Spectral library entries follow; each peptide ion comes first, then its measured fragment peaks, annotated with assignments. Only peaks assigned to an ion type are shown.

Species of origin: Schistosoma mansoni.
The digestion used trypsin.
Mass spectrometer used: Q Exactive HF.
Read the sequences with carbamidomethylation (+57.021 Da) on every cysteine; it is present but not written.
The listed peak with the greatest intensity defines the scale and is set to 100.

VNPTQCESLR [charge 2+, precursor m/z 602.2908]
84.045 = 4 [E-H2O immonium]
86.097 = 5 [L/I immonium]
87.056 = 1 [N immonium]
101.071 = 2 [Q immonium]
102.055 = 2 [E immonium]
171.112 = 9 [internal PT-CO]
175.118 = 13 [y1]
181.097 = 4 [internal PT-H2O]
186.123 = 3 [a2]
197.092 = 5 [b2-NH3]
199.108 = 7 [internal PT]
212.102 = 1 [internal NP]
214.118 = 10 [b2]
309.156 = 2 [internal PTQ-H2O]
327.167 = 2 [internal PTQ]
375.234 = 10 [y3]
486.732 = 1 [y8-H2O 2+]
504.277 = 8 [y4]
664.306 = 30 [y5]
774.353 = 4 [y6-H2O]
775.343 = 13 [y6-NH3]
792.366 = 39 [y6]
893.411 = 41 [y7]
972.456 = 6 [y8-H2O]
973.447 = 3 [y8-NH3]
990.464 = 100 [y8]
How sure: 0.99

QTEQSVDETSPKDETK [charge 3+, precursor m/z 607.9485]
129.102 = 25 [y1-H2O]
130.086 = 16 [y1-NH3]
147.112 = 20 [y1]
159.112 = 23 [internal SV-CO]
167.081 = 8 [internal SP-H2O]
185.091 = 20 [internal SP]
187.107 = 8 [internal SV]
212.102 = 15 [b2-H2O]
213.087 = 14 [b2-NH3]
226.154 = 16 [internal PK]
230.150 = 7 [y2-H2O]
245.076 = 21 [internal DE]
248.160 = 37 [y2]
302.134 = 7 [internal SVD]
341.145 = 10 [b3-H2O]
341.181 = 6 [internal PKD]
342.130 = 5 [b3-NH3]
346.123 = 6 [internal DET]
359.156 = 9 [b3]
359.192 = 16 [y6 2+]
377.203 = 8 [y3]
470.224 = 11 [internal PKDE]
492.230 = 17 [y4]
556.235 = 21 [b5-H2O]
571.271 = 13 [internal PKDET]
620.325 = 7 [y5]
624.801 = 5 [y11 2+]
655.303 = 9 [b6-H2O]
699.366 = 6 [y6-H2O]
717.375 = 100 [y6]
770.326 = 20 [b7-H2O]
786.397 = 7 [y7-H2O]
804.407 = 47 [y7]
899.376 = 14 [b8-H2O]
905.453 = 53 [y8]
1016.490 = 6 [y9-H2O]
1034.499 = 18 [y9]
1131.513 = 6 [y10-H2O]
1149.523 = 73 [y10]
1248.590 = 7 [y11]
1335.614 = 17 [y12]
1446.661 = 11 [y13-NH3]
How sure: 0.99

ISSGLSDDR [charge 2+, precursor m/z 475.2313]
86.097 = 100 [L/I immonium]
112.087 = 3 [R-NH3 immonium]
173.128 = 13 [a2]
175.119 = 20 [y1]
201.123 = 7 [b2]
290.146 = 8 [y2]
492.206 = 5 [y4]
662.308 = 7 [y6]
749.339 = 22 [y7]
836.371 = 15 [y8]
How sure: 0.99